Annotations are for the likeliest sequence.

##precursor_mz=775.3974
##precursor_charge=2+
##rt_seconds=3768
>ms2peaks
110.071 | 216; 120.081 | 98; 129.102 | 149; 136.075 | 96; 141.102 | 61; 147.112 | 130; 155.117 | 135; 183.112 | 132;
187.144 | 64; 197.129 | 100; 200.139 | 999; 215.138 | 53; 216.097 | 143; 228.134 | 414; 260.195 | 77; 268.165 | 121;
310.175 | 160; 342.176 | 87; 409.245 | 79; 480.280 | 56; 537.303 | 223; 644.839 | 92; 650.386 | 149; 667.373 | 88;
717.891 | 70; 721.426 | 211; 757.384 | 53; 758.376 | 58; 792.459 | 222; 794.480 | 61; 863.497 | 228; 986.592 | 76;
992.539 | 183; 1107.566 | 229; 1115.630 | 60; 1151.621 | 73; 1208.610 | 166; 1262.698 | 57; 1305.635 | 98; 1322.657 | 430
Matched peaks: 147.112 y1; 310.175 y2; 409.245 y3; 480.280 y4; 537.303 y5; 650.386 y6; 721.426 y7; 792.459 y8; 863.497 y9; 992.539 y10; 1107.566 y11; 1208.610 y12; 1322.657 y13; 228.134 b2; 342.176 b3; 129.102 y1-H2O; 1305.635 y13-NH3; 200.139 a2; 216.097 int(NT); 136.075 Y immonium
Call: NINTDEAAALGAVYK (prob. 0.99)
Mods: none; Formula: C67H108N18O24; Intensity explained: 72%; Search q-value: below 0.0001; Stretches of unproven order: N1-I2

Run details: Sample source (organism): Nasonia vitripennis. Proteolysis: trypsin. Tandem mass spectra were obtained on Q Exactive HF.